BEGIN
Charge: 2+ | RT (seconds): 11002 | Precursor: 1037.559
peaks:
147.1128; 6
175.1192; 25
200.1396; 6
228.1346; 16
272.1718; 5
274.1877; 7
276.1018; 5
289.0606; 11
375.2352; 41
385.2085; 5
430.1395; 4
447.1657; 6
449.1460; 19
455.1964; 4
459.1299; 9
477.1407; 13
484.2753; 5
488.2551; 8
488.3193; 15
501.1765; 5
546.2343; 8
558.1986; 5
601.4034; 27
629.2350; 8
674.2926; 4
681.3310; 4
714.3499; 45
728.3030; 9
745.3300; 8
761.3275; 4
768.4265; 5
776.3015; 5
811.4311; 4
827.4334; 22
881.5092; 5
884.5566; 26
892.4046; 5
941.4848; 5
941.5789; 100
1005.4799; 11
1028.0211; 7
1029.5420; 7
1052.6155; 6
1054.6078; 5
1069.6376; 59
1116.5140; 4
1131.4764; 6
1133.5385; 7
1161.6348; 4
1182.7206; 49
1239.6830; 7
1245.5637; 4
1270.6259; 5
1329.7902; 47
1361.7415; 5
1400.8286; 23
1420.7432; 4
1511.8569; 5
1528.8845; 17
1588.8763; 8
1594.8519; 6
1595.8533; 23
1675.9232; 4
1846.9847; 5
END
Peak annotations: {"y1 +R": 175.1192, "y2 +V": 274.1877, "y3 +T": 375.2352, "y4 +I": 488.3193, "y5 +L": 601.4034, "y8 +PSV": 884.5566, "y9 +G": 941.5789, "y10 +Q": 1069.6376, "y11 +L": 1182.7206, "y12 +F": 1329.7902, "y13 +A": 1400.8286, "y14 +Q": 1528.8845, "y15 +M[+15.9949]": 1675.9232, "y17 +GN": 1846.9847, "b2 +VQ": 228.1346, "b5 +GNM[+15.9949]": 546.2343, "b6 +Q": 674.2926, "b7 +A": 745.3300, "b8 +F": 892.4046, "b9 +L": 1005.4799, "b10 +Q": 1133.5385, "y10-NH3": 1052.6155, "y14-NH3": 1511.8569, "b7-CH4SO": 681.3310, "b7-NH3": 728.3030, "b9-CH4SO": 941.4848, "b10-NH3": 1116.5140, "a2": 200.1396, "int M[+15.9949]Q": 276.1018, "int QGNM[+15.9949]": 447.1657}
Ranked matches:
1. VQGNM[+15.9949]QAFLQGPSVLITVR, near certain, 99%
Backbone bonds with an ion: 14 of 18
Source protein: Ubiquitin-protein ligase E3C (Dmel\CG3356, Q9W196)
Protein positions: 751-769
Protein's organism: Drosophila melanogaster
Order not fixed by the main ion series: V1-Q2, G3-N4, P12-V14

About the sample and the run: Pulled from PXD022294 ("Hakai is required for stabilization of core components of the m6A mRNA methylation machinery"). The sample was obtained from Drosophila melanogaster. Experimental condition: strain: S2R+; material: cells; genotype: control knockdown (lacZ dsRNA). Digestion protease: trypsin. Acquisition details: instrument Q Exactive Plus, fragmentation HCD.